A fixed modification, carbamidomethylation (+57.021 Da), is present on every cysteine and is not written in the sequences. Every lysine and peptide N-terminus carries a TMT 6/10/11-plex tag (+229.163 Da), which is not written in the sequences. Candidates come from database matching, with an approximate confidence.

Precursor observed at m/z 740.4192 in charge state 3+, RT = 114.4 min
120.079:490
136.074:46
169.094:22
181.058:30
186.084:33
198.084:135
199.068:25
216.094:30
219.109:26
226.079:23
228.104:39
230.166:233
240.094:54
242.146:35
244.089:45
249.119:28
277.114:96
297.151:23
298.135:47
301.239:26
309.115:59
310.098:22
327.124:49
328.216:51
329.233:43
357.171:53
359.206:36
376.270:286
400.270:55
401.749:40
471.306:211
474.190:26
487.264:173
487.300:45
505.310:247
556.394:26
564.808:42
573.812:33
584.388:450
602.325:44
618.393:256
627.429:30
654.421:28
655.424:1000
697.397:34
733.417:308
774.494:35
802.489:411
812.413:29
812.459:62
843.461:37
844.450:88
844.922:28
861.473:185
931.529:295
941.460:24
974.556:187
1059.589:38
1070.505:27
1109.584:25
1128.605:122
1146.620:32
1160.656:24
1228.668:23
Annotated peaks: imm F = 120.079, QS-H2O internal = 198.084, QS internal = 216.094, AF internal = 219.109, intact tag = 230.166, LQ internal = 242.146, QD internal = 244.089, FE-CO internal = 249.119, FE internal = 277.114, a1 = 301.239, b1 = 329.233, LQD internal = 357.171, y1 = 376.270, b2 = 400.270, b3 = 471.306, y2-H2O = 487.300, y2 = 505.310, a4 = 556.394, b4 = 584.388, y3 = 618.393, a5 = 627.429, b5 = 655.424, y4 = 733.417, a6 = 774.494, b6 = 802.489, y5-H2O = 843.461, y5-NH3 = 844.450, y5 = 861.473, b7 = 931.529, y6 = 974.556, b8 = 1059.589, b9-H2O = 1128.605, b9 = 1146.620, y8 = 1160.656, b10-NH3 = 1228.668
Peptide: VAALAFEQSVLQDLEK
Reliability: secure
Mods: only the fixed ones | Molecular formula: C95[13C]8H169N21[15N]2O30 | Explained intensity: 83% | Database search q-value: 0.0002 | Protein's organism: Mus musculus | Observed mass: 2218.236 Da

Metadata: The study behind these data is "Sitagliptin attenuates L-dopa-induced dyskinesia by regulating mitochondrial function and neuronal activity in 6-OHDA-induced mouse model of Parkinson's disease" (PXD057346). The sample was sourced from Mus musculus. Conditions of this sample: run type: fraction series; material: striatum; mixed conditions: vehicle + L-dopa and sitagliptin + L-dopa; fraction: fraction 07. Peptides were generated by digestion with trypsin. Fragment spectra were generated by HCD and measured on Orbitrap Exploris 240.